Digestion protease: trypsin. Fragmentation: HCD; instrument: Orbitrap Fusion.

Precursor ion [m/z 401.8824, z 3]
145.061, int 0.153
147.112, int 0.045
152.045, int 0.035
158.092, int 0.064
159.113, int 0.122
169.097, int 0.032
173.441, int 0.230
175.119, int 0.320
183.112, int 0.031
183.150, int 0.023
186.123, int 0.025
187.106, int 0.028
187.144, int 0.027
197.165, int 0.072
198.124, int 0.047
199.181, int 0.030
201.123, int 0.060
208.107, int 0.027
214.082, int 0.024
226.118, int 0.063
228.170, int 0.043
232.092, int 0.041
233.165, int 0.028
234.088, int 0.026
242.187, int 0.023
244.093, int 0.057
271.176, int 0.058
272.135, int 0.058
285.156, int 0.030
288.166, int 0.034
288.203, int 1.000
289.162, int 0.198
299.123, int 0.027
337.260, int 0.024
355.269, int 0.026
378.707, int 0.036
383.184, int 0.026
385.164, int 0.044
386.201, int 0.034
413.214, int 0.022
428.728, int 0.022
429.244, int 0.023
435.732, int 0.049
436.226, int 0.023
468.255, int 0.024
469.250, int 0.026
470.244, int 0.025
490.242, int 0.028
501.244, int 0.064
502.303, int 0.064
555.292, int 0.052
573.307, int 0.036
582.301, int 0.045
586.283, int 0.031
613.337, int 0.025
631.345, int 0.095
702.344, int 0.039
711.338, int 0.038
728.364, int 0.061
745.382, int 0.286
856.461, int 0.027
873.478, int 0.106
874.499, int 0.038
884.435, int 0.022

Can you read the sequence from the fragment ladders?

The neutral mass is 1202.625 Da for the 3+ precursor at m/z 401.8824.

y ladder as read from the C-terminus, with water plus a proton (19.018) as the base:
y1 175.119: +156.101 = R
y2 288.203: +113.084 = L/I
y4 502.303: +214.100 = a gap (could be D + V, in either order)
y5 631.345: +129.042 = E
y6 745.382: +114.037 = N
y7 873.478: +128.096 = K
MH+ exceeds the last y ion by 330.15, corresponding to residues left unassigned

b series read N-terminus first; origin at a proton (1.007):
b2 145.061: +144.054 = a gap (could be G + S, in either order)
b3 232.092: +87.031 = S
b 573.307: +341.215 = residues left unassigned
b 702.344: +129.037 = E

Given the precursor mass, the b ion at 232.092 and the y ion at 873.478 break bonds that are 99.07 apart: V

These steps get as far as [144.054]SVKNE[214.100]LR, leaving the gaps open. L is written for L/I.

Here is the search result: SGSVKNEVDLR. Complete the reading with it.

144.054: SG, 144.053 by calculation
214.100: VD, 214.095 by calculation
Peptide mass: 1202.626 Da (calculated).

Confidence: 0.99
Peak assignments:
y1 +R	175.119
y2 +L	288.203
y4 +VD	502.303
y5 +E	631.345
y6 +N	745.382
y7 +K	873.478
b2 +SG	145.061
b3 +S	232.092
b6 +VKN	573.307
b7 +E	702.344
y1-NH3	158.092
y2-NH3	271.176
y3-NH3	386.201
y5-H2O	613.337
y6-NH3	728.364
y7-NH3	856.461
y7-NH3²⁺	428.728
b3-H2O	214.082
b6-H2O	555.292
internal-SV-CO	159.113
internal-SV-H2O	169.097
internal-SV	187.106
internal-VK	228.170
internal-NE	244.093
internal-SVKN	429.244